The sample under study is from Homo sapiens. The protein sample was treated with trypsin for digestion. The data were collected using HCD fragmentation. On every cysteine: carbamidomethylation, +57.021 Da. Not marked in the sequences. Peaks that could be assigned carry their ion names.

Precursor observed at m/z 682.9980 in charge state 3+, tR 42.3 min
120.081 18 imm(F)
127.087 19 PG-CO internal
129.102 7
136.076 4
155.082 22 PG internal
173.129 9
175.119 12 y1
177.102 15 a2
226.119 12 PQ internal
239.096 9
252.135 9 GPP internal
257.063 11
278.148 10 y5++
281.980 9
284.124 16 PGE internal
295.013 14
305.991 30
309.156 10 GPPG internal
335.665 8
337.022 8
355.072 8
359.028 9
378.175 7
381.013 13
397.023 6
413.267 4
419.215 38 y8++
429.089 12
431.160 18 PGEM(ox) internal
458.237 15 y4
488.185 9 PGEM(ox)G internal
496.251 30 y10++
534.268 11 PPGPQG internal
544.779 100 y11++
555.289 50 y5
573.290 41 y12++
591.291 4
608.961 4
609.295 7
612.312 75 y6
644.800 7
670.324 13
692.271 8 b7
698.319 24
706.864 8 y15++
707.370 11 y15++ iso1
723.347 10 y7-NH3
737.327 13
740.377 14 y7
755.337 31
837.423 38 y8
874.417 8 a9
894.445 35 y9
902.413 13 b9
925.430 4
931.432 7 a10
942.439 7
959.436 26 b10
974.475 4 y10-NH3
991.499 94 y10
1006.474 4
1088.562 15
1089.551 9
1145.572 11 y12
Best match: GFPGEM(ox)GPIGPPGPQGPPGER
Probability: 0.99
PTMs: oxidation on M6
Monoisotopic mass: 2045.9629 Da
Precursor error: +4.5 ppm
Matched intensity: 72%
Bond coverage: 12 of 20
Precursor neutral mass: 2045.972 Da